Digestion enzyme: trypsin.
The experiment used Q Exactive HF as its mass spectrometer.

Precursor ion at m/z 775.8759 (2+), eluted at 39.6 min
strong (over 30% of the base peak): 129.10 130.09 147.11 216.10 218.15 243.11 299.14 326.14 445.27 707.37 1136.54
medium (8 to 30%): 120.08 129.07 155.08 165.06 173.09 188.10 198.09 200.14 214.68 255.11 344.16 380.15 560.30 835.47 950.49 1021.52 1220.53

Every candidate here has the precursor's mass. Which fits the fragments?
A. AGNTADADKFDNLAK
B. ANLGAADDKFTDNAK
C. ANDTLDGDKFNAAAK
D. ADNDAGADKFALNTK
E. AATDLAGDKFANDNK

Choice A, AGNTADADKFDNLAK. Matched b and y ions per candidate: 13 for A, 2 for B, 2 for C, 1 for D and 1 for E.

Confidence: 0.99
Assignments: {"120.08": "immonium F", "129.07": "b2", "129.10": "y1-H2O", "130.09": "y1-NH3", "147.11": "y1", "155.08": "int TA-H2O", "173.09": "int TA", "188.10": "int NT-CO", "198.09": "int NT-H2O", "200.14": "y2-H2O", "216.10": "int NT", "218.15": "y2", "243.11": "b3", "326.14": "b4-H2O", "344.16": "b4", "445.27": "y4", "560.30": "y5", "707.37": "y6", "835.47": "y7", "950.49": "y8", "1021.52": "y9", "1136.54": "y10", "1220.53": "b12"}